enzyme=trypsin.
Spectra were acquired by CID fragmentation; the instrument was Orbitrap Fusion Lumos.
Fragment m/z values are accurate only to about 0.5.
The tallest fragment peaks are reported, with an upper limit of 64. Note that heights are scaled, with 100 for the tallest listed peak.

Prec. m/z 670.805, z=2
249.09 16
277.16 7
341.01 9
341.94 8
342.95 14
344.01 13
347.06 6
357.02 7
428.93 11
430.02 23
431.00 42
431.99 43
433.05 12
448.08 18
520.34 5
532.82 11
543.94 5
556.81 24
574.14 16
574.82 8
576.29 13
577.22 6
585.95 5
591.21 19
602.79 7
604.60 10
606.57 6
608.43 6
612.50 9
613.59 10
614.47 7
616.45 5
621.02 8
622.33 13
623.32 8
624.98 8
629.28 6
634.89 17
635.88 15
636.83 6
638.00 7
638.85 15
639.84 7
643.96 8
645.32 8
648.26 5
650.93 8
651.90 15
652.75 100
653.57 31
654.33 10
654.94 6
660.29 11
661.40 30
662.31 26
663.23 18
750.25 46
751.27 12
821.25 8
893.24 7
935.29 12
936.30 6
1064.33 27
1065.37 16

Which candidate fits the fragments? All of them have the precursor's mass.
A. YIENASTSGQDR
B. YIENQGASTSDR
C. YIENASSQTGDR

Answer: C
b and y ions with a match: 9 for A, 9 for B and 13 for C.

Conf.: very high, 99%
Peak identities: 249.09 a2; 277.16 b2; 347.06 y3; 448.08 y4; 520.34 b4; 532.82 y10(2+); 574.14 b5-17; 576.29 y5; 577.22 y5 isotope; 591.21 b5; 645.32 y6-18; 660.29 b6-18; 750.25 y7; 751.27 y7 isotope; 821.25 y8; 893.24 b8; 935.29 y9; 936.30 y9 isotope; 1064.33 y10; 1065.37 y10 isotope